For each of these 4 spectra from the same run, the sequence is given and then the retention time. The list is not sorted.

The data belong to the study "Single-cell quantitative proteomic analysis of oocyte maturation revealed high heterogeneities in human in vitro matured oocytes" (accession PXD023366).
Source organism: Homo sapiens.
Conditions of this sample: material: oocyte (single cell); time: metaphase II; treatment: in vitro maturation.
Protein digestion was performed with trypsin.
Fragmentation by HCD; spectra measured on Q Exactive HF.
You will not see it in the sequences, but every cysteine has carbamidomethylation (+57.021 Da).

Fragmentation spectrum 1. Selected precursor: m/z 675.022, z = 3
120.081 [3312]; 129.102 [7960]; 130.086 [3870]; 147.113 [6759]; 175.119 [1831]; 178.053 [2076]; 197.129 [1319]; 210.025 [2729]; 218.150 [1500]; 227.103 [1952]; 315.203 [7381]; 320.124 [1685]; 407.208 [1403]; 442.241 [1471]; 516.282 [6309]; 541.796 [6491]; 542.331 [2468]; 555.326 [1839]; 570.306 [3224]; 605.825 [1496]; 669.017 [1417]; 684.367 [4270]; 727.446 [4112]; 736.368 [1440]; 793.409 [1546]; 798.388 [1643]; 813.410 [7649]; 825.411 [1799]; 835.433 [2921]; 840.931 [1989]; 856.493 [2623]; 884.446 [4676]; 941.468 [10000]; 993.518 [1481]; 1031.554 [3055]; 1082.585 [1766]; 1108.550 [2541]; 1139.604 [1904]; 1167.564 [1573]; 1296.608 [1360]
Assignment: IRGDLEEAGPEEGKGGLPAK (99%)
Fragment ions: 941.47 is b_9, 129.10 is y_1-H2O, 813.41 is b_7, 315.20 is y_3, 147.11 is y_1, 541.80 is y_11^2+, 884.45 is b_8, 684.37 is b_6, 727.45 is y_8, 130.09 is y_1-NH3, 570.31 is y_12^2+, 856.49 is y_9, 542.33 is y_6, 227.10 is internal PE, 1139.60 is y_12, 555.33 is b_5, 1082.59 is y_11, 798.39 is b_16^2+, 1167.56 is b_11, 218.15 is y_2, 605.83 is y_13^2+, 442.24 is b_4, 669.02 is prec-H2O^3+, 407.21 is b_7^2+, 1296.61 is b_12
tR = 13.3 min

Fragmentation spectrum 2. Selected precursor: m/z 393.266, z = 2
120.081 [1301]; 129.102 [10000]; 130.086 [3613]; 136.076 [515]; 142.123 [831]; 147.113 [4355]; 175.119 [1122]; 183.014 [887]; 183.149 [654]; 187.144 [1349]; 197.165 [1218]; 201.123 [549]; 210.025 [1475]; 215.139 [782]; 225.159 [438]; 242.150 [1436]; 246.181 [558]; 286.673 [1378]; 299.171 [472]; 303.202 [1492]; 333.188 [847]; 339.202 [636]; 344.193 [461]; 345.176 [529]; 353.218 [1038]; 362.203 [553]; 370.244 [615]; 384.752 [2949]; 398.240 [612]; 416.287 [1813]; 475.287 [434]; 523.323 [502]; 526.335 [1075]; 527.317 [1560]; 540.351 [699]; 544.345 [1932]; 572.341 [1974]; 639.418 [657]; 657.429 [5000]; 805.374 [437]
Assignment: KLQIGVK (99%)
Fragment ions: 129.10 is y_1-H2O, 657.43 is y_6, 147.11 is y_1, 130.09 is y_1-NH3, 384.75 is prec-NH3^2+, 544.35 is y_5, 416.29 is y_4, 527.32 is y_5-NH3, 303.20 is y_3, 242.15 is internal LQ, 353.22 is b_3-NH3, 540.35 is b_5, 639.42 is b_6, 370.24 is b_3, 398.24 is internal QIGV, 246.18 is y_2, 523.32 is b_5-NH3, 299.17 is internal QIG, 225.16 is b_2-NH3
tR = 8.9 min

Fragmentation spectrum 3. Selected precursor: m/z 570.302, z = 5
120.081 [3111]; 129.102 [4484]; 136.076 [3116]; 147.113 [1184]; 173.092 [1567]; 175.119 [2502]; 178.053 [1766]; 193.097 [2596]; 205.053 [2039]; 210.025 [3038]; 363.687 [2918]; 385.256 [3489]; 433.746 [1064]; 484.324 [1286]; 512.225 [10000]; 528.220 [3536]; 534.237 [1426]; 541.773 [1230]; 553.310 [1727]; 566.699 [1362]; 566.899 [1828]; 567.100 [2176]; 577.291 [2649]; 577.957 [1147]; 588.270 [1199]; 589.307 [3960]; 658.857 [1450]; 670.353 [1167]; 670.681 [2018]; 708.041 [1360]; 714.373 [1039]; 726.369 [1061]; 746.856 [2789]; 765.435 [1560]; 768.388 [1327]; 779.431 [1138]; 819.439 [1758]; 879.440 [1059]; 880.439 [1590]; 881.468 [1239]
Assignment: RSPTFHLGDAAHLQAEIHTGSHVPLR (99%)
Fragment ions: 589.31 is b_5, 385.26 is y_3, 120.08 is Imm-F, 363.69 is b_6^2+, 577.29 is b_11^2+, 175.12 is y_1, 567.10 is prec-NH3^5+ 13C, 566.90 is prec-NH3^5+, 765.44 is y_7, 658.86 is y_12^2+, 566.70 is prec-H2O^5+, 708.04 is y_20^3+, 484.32 is y_4, 541.77 is b_10^2+, 670.35 is y_19^3+, 577.96 is b_16^3+, 779.43 is y_14^2+, 433.75 is y_8^2+, 726.37 is b_6, 879.44 is b_8-NH3, 714.37 is y_13-NH3^2+
tR = 29.6 min

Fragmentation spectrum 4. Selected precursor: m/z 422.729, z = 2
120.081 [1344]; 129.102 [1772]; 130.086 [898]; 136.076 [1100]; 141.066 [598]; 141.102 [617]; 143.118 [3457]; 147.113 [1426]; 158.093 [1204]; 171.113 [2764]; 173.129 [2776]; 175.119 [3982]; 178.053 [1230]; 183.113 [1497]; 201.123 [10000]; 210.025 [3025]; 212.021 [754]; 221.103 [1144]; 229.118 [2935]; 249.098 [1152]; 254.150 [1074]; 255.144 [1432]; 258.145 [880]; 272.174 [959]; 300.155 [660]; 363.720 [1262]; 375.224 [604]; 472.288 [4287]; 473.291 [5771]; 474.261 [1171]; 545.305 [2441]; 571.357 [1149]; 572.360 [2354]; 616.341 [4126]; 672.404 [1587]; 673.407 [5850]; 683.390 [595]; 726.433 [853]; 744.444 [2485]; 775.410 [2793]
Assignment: DLAAAIDR (98%)
Fragment ions: 201.12 is a_2, 616.34 is y_6, 175.12 is y_1, 229.12 is b_2, 545.31 is y_5, 158.09 is y_1-NH3, 300.16 is b_3
tR = 22.9 min